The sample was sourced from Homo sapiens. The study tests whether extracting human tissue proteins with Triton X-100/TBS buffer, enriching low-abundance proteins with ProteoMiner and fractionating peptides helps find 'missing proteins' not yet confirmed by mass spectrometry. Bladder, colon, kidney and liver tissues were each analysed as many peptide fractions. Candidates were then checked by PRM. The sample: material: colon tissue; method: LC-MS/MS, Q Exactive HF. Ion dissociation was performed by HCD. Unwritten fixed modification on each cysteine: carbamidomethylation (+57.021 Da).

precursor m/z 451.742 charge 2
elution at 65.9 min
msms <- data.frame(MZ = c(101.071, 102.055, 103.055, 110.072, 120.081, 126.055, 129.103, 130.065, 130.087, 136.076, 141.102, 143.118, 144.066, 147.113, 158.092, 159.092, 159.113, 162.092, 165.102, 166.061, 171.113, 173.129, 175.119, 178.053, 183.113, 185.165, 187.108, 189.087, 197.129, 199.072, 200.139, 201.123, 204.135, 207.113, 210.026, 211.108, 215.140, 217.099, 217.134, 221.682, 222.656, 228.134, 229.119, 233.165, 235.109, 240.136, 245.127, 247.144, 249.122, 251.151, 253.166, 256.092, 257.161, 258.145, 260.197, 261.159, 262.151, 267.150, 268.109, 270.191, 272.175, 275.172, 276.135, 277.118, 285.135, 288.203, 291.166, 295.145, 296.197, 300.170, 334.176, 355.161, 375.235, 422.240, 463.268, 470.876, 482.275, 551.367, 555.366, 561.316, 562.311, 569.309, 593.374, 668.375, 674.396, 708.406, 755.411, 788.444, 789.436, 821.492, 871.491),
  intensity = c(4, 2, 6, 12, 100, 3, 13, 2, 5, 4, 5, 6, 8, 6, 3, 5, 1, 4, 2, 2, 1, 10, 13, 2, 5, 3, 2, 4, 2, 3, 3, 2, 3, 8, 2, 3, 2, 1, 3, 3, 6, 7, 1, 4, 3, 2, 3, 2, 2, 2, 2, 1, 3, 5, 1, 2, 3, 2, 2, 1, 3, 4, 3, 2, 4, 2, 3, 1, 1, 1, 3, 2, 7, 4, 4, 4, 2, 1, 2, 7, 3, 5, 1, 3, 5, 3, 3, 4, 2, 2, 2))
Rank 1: FSVFFQK, 0.99
Formula: C46H63N9O10; Explained intensity: 41%; Cleavages seen: 6 of 6; Precursor neutral mass: 901.469 Da; Order not fixed by the main ion series: none
Marked peaks: 147.113 y1; 275.172 y2; 422.240 y3; 569.309 y4; 668.375 y5; 755.411 y6; 235.109 b2; 334.176 b3; 129.103 y1-H2O; 130.087 y1-NH3; 257.161 y2-H2O; 258.145 y2-NH3; 217.099 b2-H2O; 207.113 a2; 101.071 Imm-Q; 120.081 Imm-F